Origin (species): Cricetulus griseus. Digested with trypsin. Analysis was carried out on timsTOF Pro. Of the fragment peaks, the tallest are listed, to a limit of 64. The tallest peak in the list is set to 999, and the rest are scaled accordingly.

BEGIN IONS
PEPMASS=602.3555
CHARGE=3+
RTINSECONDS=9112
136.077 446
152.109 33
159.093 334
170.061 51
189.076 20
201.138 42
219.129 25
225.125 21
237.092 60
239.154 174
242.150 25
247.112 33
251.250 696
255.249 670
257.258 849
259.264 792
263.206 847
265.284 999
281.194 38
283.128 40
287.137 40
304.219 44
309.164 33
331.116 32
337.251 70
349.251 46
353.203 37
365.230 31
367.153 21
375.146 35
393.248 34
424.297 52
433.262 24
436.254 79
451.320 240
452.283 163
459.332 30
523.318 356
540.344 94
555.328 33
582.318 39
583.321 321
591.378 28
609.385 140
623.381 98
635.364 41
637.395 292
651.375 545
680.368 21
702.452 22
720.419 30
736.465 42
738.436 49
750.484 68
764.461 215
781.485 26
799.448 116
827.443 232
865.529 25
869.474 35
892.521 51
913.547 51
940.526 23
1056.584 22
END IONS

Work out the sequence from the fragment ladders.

Taking the precursor at m/z 602.3555 with its charge of 3+, we get a neutral mass of 1804.045 Da.

y-ion ladder, read starting at the C-terminus, from H2O plus a proton (19.018):
y1 451.320: +432.302 = K(+304.21)
y2 637.395: +186.075 = W
y3 750.484: +113.089 = L/I
y4 913.547: +163.063 = Y
Last y ion to whole peptide (MH+): 891.50 = a stretch that the mass alone does not identify

Take a proton (1.007) as the start and read the b series from the N-terminus:
b1 452.283: +451.276 = F with the terminal +304.21
b2 523.318: +71.035 = A
b3 651.375: +128.057 = Q
b4 764.461: +113.086 = L/I
b5 892.521: +128.060 = Q

With a calculated mass of 1804.053 Da, (tmtpro)-FAQLQYLWK(tmtpro) is the matched peptide. Caveat: nothing in these steps tells L from I.

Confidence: 0.99
Assignments:
136.077	immonium Y
159.093	immonium W
451.320	y1+
452.283	b1+
523.318	b2+
623.381	a3+
637.395	y2+
651.375	b3+
736.465	a4+
750.484	y3+
764.461	b4+
892.521	b5+
913.547	y4+